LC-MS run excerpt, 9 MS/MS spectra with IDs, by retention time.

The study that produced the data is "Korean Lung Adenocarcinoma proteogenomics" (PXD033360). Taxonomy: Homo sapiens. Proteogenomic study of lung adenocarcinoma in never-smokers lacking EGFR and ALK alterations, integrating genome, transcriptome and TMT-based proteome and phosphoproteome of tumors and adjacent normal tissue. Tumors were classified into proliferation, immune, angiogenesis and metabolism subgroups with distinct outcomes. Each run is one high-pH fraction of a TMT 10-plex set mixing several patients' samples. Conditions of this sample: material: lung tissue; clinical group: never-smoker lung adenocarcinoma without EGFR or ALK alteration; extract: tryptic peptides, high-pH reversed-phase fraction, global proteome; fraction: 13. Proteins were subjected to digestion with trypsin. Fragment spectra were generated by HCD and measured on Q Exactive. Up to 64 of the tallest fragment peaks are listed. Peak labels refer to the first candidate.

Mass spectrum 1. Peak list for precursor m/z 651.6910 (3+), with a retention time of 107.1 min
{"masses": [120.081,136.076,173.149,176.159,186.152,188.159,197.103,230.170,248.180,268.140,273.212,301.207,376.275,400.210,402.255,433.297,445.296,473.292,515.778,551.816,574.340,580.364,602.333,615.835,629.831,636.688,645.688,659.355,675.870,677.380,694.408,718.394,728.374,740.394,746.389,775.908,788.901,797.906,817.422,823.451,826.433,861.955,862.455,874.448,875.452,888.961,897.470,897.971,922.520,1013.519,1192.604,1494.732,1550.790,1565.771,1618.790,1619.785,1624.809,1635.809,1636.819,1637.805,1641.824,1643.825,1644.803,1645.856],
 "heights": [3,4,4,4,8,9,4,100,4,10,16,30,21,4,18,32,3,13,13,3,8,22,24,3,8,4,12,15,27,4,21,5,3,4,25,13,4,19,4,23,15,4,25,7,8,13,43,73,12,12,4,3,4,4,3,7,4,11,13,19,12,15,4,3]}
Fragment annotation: Imm-F = 120.08, tag ion = 230.17, a1 = 273.21, b1 = 301.21, y1 = 376.28, b2 = 402.26, y2 = 433.30, a3 = 445.30, b3 = 473.29, b9++ = 515.78, a4 = 574.34, y3 = 580.36, b4 = 602.33, b11++ = 629.83, precursor-NH3+++ = 645.69, b5 = 659.36, y11++ = 675.87, y4-NH3 = 677.38, y4 = 694.41, a6 = 718.39, b6-H2O = 728.37, y12++ = 740.39, b6 = 746.39, y13++ = 775.91, b14++ = 788.90, b7 = 817.42, y5 = 823.45, y14++ = 826.43, b8 = 874.45, b8 isotope = 875.45, y6 = 922.52, b9-NH3 = 1013.52
Suggested sequence: [+229.1629]-ATAEGSAGRVENFGK[+229.1629] via the M+1 peak
Probability: 0.99

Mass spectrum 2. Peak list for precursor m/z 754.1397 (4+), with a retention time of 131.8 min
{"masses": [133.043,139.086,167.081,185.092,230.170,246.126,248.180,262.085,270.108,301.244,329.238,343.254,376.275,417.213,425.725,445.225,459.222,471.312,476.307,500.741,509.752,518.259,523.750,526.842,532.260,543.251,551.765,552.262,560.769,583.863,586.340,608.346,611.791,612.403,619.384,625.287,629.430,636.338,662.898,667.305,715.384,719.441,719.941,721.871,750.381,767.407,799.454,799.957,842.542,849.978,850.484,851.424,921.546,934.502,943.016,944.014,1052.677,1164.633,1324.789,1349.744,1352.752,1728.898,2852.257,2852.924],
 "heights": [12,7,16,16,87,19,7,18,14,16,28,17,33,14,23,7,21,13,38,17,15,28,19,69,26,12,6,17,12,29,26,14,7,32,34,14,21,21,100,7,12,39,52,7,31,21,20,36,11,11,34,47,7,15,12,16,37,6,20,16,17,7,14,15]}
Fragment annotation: Imm-C(cam) = 133.04, tag ion = 230.17, internal NM[+15.9949] = 262.09, a1 = 301.24, b1 = 329.24, y1 = 376.28, b2 = 476.31, y7++ = 526.84, y8++ = 583.86, a3 = 608.35, y3-NH3 = 612.40, y9++ = 619.38, y3 = 629.43, b3 = 636.34, y10++ = 662.90, y11++ = 719.44, y11++ isotope = 719.94, b4 = 750.38, y12++ = 799.45, y12++ isotope = 799.96, y5 = 842.54, y13++ = 849.98, y13++ isotope = 850.48, y15-NH3++ = 934.50, y15++ = 943.02, y7 = 1052.68, y10 = 1324.79
Suggested sequence: [+229.1629]-VFC[+57.0215]NM[+15.9949]ETGETC[+57.0215]ISANPLNVPRK[+229.1629] via the M+2 peak
Probability: 0.90

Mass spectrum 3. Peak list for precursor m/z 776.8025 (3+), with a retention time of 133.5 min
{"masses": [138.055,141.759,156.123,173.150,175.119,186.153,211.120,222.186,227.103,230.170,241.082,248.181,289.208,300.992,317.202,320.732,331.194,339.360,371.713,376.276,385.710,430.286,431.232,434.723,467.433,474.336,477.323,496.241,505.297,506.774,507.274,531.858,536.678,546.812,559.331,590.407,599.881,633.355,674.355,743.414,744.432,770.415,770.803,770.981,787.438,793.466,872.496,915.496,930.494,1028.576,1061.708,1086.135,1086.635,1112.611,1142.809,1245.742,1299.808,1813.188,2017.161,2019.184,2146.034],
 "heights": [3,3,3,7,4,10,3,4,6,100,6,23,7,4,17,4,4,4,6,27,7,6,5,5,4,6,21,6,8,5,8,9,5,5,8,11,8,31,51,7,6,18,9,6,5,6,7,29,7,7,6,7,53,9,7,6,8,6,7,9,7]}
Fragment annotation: tag ion = 230.17, a1 = 289.21, b1 = 317.20, y1 = 376.28, b2 = 430.29, y4++ = 474.34, y2 = 477.32, b3 = 559.33, y3 = 590.41, y6++ = 599.88, b4 = 674.36, y9++ = 770.98, b5 = 787.44, b6 = 915.50, b7 = 1028.58, y5 = 1061.71, b8-NH3 = 1112.61, y7 = 1299.81
Suggested sequence: [+229.1629]-SLEDLQLTHNK[+229.1629]ITK[+229.1629] via the M+1 peak
Probability: 0.99

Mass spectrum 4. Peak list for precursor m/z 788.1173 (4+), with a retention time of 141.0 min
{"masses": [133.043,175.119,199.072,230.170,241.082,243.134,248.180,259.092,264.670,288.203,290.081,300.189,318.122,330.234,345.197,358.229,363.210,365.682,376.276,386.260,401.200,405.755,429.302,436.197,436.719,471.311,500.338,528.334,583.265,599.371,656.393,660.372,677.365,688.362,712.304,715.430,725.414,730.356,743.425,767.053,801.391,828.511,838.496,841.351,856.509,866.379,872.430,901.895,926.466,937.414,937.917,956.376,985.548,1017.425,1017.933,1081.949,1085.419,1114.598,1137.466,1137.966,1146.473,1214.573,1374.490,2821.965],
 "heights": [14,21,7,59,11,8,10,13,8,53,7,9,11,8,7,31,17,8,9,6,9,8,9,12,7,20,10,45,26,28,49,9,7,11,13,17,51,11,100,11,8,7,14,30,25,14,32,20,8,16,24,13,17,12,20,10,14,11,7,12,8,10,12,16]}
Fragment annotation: Imm-C(cam) = 133.04, y1 = 175.12, tag ion = 230.17, internal EE-H2O = 241.08, internal IE = 243.13, internal EE = 259.09, internal EC[+57.0215] = 290.08, y2-NH3 = 318.12, a1 = 330.23, b1 = 358.23, internal AK[+229.1629] = 429.30, y3 = 436.20, b2 = 471.31, a3 = 500.34, b3 = 528.33, y4 = 583.27, b4 = 599.37, b5 = 656.39, internal C[+57.0215]AAK[+229.1629] = 660.37, y5 = 712.30, a6 = 715.43, b6-H2O = 725.41, b6 = 743.43, a7 = 828.51, b7-H2O = 838.50, y6 = 841.35, b7 = 856.51, y11++ = 866.38, y12++ = 901.90, y13++ = 937.41, y13++ isotope = 937.92, y7 = 956.38, b8 = 985.55, y14++ = 1017.43, y14++ isotope = 1017.93, y15++ = 1081.95, y8 = 1085.42, b9 = 1114.60, y16-H2O++ = 1137.47, y16-NH3++ = 1137.97, y16++ = 1146.47, y10 = 1374.49
Suggested sequence: [+229.1629]-QLGAGSIEEC[+57.0215]AAK[+229.1629]C[+57.0215]EEDEEFTC[+57.0215]R via the M+2 peak
Probability: 0.99

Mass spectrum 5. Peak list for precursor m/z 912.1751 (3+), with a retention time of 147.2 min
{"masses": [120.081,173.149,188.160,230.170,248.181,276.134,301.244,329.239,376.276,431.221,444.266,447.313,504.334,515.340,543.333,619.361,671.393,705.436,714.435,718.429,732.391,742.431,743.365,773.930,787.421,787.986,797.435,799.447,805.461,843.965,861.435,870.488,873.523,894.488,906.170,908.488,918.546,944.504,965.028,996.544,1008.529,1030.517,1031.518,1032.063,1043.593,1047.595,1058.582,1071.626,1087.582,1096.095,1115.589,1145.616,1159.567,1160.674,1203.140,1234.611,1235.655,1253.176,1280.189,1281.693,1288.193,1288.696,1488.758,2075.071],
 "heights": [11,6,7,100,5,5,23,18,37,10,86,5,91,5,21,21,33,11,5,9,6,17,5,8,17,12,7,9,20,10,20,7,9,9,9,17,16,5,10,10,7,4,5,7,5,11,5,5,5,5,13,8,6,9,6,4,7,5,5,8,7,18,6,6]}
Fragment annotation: tag ion = 230.17, a1 = 301.24, b1 = 329.24, y1 = 376.28, b2 = 444.27, y2 = 447.31, y3 = 504.33, a3 = 515.34, b3 = 543.33, y4 = 619.36, b4 = 671.39, a5 = 714.44, y5 = 718.43, b5 = 742.43, b11++ = 787.42, y11++ = 787.99, b6 = 799.45, y6 = 805.46, b12++ = 843.97, b7 = 870.49, precursor-NH3+++ = 906.17, b13++ = 908.49, y7 = 918.55, b14++ = 965.03, y15++ = 996.54, b8 = 1030.52, b8 isotope = 1031.52, y16++ = 1032.06, y8 = 1047.60, y17-NH3++ = 1087.58, y17++ = 1096.10, b17++ = 1115.59, b9 = 1159.57, y9 = 1160.67, y19++ = 1203.14
Suggested sequence: [+229.1629]-VDVQAGAC[+57.0215]EGK[+229.1629]LELSVDGAK[+229.1629] via the M+1 peak
Probability: 0.99

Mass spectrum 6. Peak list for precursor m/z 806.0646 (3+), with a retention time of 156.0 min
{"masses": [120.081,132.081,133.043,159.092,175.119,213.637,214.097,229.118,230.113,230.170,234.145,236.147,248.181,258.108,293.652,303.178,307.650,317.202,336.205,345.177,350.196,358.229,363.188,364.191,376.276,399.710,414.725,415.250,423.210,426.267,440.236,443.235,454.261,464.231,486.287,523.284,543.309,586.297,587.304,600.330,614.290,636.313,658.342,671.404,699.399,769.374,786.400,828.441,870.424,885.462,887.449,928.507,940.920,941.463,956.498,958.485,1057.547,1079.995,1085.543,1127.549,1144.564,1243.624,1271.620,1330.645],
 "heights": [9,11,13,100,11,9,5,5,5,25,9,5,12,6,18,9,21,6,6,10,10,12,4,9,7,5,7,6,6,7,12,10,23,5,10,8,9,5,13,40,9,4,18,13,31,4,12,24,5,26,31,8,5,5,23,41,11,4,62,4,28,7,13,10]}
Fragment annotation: Imm-F = 120.08, Imm-W = 159.09, y1 = 175.12, internal VE = 229.12, internal TQ = 230.11, tag ion = 230.17, internal EGA = 258.11, y2 = 303.18, b1 = 358.23, b2 = 415.25, y3-NH3 = 423.21, y3 = 440.24, b3 = 486.29, b4 = 543.31, y4 = 587.30, b5 = 600.33, y5 = 658.34, a6 = 671.40, b6 = 699.40, y6-NH3 = 769.37, y6 = 786.40, b7 = 828.44, y7-NH3 = 870.42, b8 = 885.46, y7 = 887.45, a9 = 928.51, y8-NH3 = 941.46, b9 = 956.50, y8 = 958.49, a10 = 1057.55, b10 = 1085.54, y9 = 1144.56, a11 = 1243.62, b11 = 1271.62, y10 = 1330.65
Suggested sequence: [+229.1629]-QGAGGVEGAEWWATQAFHQR via the M+1 peak
Probability: 0.99

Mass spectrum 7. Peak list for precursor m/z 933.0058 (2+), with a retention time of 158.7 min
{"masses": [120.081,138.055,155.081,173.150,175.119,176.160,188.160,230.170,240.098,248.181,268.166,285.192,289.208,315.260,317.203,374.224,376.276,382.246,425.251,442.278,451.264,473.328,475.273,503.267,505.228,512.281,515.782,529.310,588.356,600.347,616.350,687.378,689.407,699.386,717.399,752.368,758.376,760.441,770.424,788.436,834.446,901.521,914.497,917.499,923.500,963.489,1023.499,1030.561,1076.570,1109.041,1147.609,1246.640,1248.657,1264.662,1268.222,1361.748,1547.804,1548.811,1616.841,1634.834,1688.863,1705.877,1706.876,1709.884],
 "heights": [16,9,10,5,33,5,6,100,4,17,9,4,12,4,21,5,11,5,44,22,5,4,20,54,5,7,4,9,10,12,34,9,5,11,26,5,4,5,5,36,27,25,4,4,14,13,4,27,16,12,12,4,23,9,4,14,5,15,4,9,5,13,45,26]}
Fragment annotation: Imm-F = 120.08, internal PG = 155.08, y1 = 175.12, tag ion = 230.17, internal PGL = 268.17, a1 = 289.21, b1 = 317.20, b2 = 374.22, y4-NH3 = 425.25, y4 = 442.28, a3 = 475.27, b3 = 503.27, y5-NH3 = 512.28, y5 = 529.31, a4 = 588.36, y6 = 600.35, b4 = 616.35, y7 = 687.38, a5 = 689.41, b5-H2O = 699.39, b5 = 717.40, a6 = 760.44, b6-H2O = 770.42, b6 = 788.44, y8 = 834.45, b7 = 901.52, precursor-H2O++ = 923.50, y9 = 963.49, b8 = 1030.56, y10 = 1076.57, y11 = 1147.61, y12 = 1248.66, b10 = 1264.66, y13 = 1361.75, y15 = 1547.80, y15 isotope = 1548.81
Suggested sequence: [+229.1629]-SGELTALEFSASPGLR via the M+1 peak
Probability: 0.99

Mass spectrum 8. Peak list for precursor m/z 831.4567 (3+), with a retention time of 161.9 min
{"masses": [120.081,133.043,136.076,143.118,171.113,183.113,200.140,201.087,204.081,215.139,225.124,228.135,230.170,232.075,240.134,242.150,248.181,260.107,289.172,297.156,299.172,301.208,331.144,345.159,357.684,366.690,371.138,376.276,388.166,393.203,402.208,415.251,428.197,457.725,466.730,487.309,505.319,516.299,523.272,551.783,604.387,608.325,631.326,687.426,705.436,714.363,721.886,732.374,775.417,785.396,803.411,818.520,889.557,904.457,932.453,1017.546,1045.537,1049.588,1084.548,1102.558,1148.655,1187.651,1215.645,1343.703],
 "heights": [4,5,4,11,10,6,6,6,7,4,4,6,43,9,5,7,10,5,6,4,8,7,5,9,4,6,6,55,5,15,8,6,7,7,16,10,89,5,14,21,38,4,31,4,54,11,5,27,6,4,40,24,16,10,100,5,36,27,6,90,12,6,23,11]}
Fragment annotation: Imm-C(cam) = 133.04, internal LG-CO = 143.12, internal LG = 171.11, internal QV-CO = 200.14, internal AE = 201.09, internal C[+57.0215]A-CO = 204.08, internal LT = 215.14, internal QV = 228.14, tag ion = 230.17, internal C[+57.0215]A = 232.08, internal IQ = 242.15, internal VC[+57.0215] = 260.11, internal GIQ = 299.17, b1 = 301.21, internal VC[+57.0215]A = 331.14, internal C[+57.0215]AL = 345.16, y1 = 376.28, internal QVC[+57.0215] = 388.17, b2 = 415.25, y2-H2O = 487.31, y2 = 505.32, b3 = 516.30, y3 = 604.39, b4 = 631.33, y4-H2O = 687.43, y4 = 705.44, b5-H2O = 714.36, b5 = 732.37, a6 = 775.42, b6-H2O = 785.40, b6 = 803.41, y5 = 818.52, y6 = 889.56, a7 = 904.46, b7 = 932.45, a8 = 1017.55, b8 = 1045.54, y7 = 1049.59, b9-H2O = 1084.55, b9 = 1102.56, y8 = 1148.66, a10 = 1187.65, b10 = 1215.65, b11 = 1343.70
Suggested sequence: [+229.1629]-ANTDTAELGIQVC[+57.0215]ALTVEK[+229.1629] via the M+1 peak
Probability: 0.99

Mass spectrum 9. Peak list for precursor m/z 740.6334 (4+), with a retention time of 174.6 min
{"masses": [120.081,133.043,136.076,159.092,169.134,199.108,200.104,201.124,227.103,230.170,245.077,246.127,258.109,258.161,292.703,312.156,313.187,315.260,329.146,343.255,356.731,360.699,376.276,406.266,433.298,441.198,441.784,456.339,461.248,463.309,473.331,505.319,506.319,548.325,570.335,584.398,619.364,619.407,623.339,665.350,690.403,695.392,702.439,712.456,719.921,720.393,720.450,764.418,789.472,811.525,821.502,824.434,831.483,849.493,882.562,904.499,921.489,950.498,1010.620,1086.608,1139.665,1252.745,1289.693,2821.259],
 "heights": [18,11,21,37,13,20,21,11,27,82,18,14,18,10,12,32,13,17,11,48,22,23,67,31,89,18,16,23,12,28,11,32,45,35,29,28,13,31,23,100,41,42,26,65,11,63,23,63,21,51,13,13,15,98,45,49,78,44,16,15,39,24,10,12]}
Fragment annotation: Imm-F = 120.08, Imm-C(cam) = 133.04, tag ion = 230.17, a1 = 315.26, b1 = 343.26, y4++ = 360.70, y1 = 376.28, y2 = 463.31, b3 = 619.36, y3 = 623.34, b4 = 690.40, y4 = 720.39, b5 = 789.47, b6 = 904.50, b8-H2O = 1086.61
Suggested sequence: [+229.1629]-LFEAVDLSIDESSLTGETTPC[+57.0215]SK[+229.1629] via the M+2 peak
Probability: 0.90